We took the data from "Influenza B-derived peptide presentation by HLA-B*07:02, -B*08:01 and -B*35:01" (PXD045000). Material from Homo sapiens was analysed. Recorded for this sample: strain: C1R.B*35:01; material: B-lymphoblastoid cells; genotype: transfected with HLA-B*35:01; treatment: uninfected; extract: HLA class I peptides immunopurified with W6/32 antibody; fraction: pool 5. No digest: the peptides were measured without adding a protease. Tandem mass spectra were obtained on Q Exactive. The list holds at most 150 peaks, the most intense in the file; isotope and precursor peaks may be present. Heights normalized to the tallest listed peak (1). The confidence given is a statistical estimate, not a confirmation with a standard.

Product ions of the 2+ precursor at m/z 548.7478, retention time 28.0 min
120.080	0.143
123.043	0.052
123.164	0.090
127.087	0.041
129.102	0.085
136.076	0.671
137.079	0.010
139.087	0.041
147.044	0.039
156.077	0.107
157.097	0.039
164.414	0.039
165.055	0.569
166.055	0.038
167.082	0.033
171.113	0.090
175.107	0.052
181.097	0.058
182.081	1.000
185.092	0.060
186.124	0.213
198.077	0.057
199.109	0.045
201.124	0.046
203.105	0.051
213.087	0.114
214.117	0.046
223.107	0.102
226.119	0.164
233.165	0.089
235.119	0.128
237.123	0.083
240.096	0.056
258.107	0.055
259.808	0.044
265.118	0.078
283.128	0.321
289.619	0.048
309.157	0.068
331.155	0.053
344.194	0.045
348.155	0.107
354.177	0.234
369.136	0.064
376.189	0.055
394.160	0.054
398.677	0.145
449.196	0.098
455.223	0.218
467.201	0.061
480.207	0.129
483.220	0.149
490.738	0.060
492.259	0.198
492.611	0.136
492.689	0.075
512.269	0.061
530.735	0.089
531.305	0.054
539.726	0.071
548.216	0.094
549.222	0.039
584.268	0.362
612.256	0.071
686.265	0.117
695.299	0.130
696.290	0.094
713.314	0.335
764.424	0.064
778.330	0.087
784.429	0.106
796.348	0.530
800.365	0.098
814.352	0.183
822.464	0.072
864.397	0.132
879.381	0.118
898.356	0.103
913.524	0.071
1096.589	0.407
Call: TPQQEETTY [strong]
Modified residues: none
Calculated mass: 1095.4720 Da
Explained intensity: 48%
Protein match: Ubiquitin carboxyl-terminal hydrolase 25 (USP25, Q9UHP3)
Protein positions: 61-69
Protein's organism: Homo sapiens
Stretches of unproven order: T1-P2
Fragment matches: y1 (182.081), y2 (283.128), b2 (199.109), b4 (455.223), b5 (584.268), b6 (713.314), b7 (814.352), y2-H2O (265.118), b2-H2O (181.097), b3-H2O (309.157), b6-H2O (695.299), b6-NH3 (696.290), b7-H2O (796.348), a2 (171.113), int TT-CO (175.107), int TT-H2O (185.092), int TT (203.105), int PQ (226.119), int QE-H2O (240.096), int QE (258.107), int PQQ (354.177), int PQQE (483.220), immonium Y (136.076), immonium Y+i (137.079)